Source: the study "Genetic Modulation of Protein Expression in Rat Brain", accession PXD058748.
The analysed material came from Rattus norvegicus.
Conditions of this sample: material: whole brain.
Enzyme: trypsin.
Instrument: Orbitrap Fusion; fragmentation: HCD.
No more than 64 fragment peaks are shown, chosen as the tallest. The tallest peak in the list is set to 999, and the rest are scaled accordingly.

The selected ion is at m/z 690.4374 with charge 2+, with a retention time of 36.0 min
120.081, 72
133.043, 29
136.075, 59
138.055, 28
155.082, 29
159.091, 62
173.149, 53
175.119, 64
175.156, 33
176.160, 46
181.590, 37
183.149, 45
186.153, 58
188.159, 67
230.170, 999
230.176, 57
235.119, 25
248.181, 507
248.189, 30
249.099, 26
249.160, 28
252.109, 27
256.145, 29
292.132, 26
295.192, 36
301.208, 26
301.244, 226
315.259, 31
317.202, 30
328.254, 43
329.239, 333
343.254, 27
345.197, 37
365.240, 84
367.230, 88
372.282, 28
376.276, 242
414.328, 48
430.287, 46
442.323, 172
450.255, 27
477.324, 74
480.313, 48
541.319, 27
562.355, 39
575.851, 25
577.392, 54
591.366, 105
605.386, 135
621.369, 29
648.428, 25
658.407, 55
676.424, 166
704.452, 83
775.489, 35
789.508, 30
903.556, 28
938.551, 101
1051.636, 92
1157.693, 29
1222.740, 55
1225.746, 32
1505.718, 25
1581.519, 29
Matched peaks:
ion	m/z
y1 +K[TMT6plex]	376.28
y2 +T	477.32
y3 +N	591.37
y4 +L	704.45
y5 +A	775.49
y6 +Y	938.55
y7 +I	1051.64
b1 +[TMT6plex]-V	329.24
b2 +I	442.32
b3 +Y	605.39
b4 +A	676.42
b5 +L	789.51
b6 +N	903.56
b4-H2O	658.41
a1	301.24
a2	414.33
a3	577.39
a4	648.43
imm Y	136.08
cleaved tag	230.17
Best hit: [TMT6plex]-VIYALNTK[TMT6plex] (prob. 99%)
Mods: a TMT 6/10/11-plex tag on the N-terminus and a TMT 6/10/11-plex tag on K8
Molecular formula: C59[13C]8H112N12[15N]2O16
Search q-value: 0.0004